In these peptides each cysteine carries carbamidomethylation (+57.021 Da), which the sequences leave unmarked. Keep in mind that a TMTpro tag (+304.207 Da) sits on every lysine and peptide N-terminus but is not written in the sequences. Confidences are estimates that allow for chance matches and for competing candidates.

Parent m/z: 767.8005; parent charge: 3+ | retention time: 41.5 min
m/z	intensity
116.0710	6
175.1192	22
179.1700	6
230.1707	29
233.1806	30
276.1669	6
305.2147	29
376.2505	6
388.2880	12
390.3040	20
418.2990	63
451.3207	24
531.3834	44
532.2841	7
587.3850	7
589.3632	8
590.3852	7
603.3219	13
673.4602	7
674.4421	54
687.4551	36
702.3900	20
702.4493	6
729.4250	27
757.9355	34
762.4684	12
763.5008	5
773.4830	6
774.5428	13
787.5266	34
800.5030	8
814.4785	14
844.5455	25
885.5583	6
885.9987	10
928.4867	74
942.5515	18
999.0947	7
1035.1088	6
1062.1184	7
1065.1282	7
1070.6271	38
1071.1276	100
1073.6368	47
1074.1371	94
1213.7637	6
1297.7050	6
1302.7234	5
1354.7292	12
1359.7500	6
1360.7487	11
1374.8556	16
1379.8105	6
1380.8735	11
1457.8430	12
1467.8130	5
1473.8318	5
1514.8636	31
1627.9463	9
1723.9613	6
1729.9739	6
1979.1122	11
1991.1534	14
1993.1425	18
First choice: LLE(me)LGPKPEVAQQTR
Confidence: 90%
Also possible: none found
Precursor mass error: +3.6 ppm
Intensity explained: 50%
Bonds covered: 11 of 14
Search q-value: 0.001
Taxon: Homo sapiens
Stretches of unproven order: P6-K7, P8-E9
Peak labels:
116.0710	6	?
175.1192	22	y1
179.1700	6	?
230.1707	29	?
233.1806	30	?
276.1669	6	y2
305.2147	29	intact tag
376.2505	6	?
388.2880	12	?
390.3040	20	a1
418.2990	63	b1
451.3207	24	?
531.3834	44	b2
532.2841	7	y4
587.3850	7	int. GPK
589.3632	8	?
590.3852	7	?
603.3219	13	y5
673.4602	7	?
674.4421	54	b3
687.4551	36	b7 2+
702.3900	20	y6
702.4493	6	?
729.4250	27	y10 2+
757.9355	34	y11 2+
762.4684	12	?
763.5008	5	?
773.4830	6	?
774.5428	13	?
787.5266	34	b4
800.5030	8	b9 2+
814.4785	14	y12 2+
844.5455	25	b5
885.5583	6	b11 2+
885.9987	10	y13 2+
928.4867	74	y8
942.5515	18	y14 2+
999.0947	7	?
1035.1088	6	?
1062.1184	7	?
1065.1282	7	?
1070.6271	38	?
1071.1276	100	?
1073.6368	47	?
1074.1371	94	?
1213.7637	6	?
1297.7050	6	?
1302.7234	5	?
1354.7292	12	?
1359.7500	6	?
1360.7487	11	?
1374.8556	16	?
1379.8105	6	?
1380.8735	11	?
1457.8430	12	y10
1467.8130	5	?
1473.8318	5	?
1514.8636	31	y11
1627.9463	9	y12
1723.9613	6	?
1729.9739	6	?
1979.1122	11	?
1991.1534	14	?
1993.1425	18	?

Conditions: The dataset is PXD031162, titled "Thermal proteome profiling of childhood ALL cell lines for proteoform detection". The origin of the sample is Homo sapiens. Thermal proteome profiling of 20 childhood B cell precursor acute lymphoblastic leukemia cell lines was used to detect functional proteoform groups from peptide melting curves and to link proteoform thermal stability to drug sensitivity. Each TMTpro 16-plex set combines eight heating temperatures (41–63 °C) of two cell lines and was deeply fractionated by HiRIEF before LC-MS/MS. Sample conditions: material: cells; health: childhood B cell precursor acute lymphoblastic leukemia; extract: soluble protein after heat treatment; fraction: 56. The digestion used trypsin. Note that the data were acquired on Q Exactive HF with HCD fragmentation.